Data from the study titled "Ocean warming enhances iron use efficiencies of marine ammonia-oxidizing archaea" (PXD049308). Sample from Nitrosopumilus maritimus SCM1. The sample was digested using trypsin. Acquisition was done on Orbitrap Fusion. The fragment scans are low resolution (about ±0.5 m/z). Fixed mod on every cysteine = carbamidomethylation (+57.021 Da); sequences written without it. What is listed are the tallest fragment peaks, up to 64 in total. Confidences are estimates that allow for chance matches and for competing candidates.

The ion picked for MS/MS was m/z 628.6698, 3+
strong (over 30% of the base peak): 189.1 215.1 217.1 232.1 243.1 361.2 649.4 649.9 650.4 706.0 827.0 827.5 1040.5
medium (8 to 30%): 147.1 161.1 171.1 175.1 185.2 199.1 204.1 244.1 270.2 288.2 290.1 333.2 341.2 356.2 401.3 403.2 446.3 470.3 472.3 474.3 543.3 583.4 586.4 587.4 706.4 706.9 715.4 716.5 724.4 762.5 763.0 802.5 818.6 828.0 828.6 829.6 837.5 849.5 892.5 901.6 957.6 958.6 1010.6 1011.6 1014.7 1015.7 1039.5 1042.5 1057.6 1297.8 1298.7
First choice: ACEILPDKEIENAIIR (confidence 99%)
Mods: only the fixed ones | Monoisotopic mass: 1882.9822 Da | Mass error: +2.8 ppm | Explained intensity: 44% | Protein match: Metal dependent phosphohydrolase (Nmar_1210, A9A5V1) | Observed mass: 1882.988 Da
Fragment assignments:
175.1 → y1
288.2 → y2
401.3 → y3
472.3 → y4
586.4 → y5
715.4 → y6
828.6 → y7
957.6 → y8
543.3 → y9²⁺
1297.8 → y11
649.4 → y11²⁺
706.0 → y12²⁺
762.5 → y13²⁺
827.0 → y14²⁺
232.1 → b2
361.2 → b3
474.3 → b4
270.2 → y2-H2O
1039.5 → b9-NH3
204.1 → a2
333.2 → a3
446.3 → a4
716.5 → y6 13C
829.6 → y7 13C
958.6 → y8 13C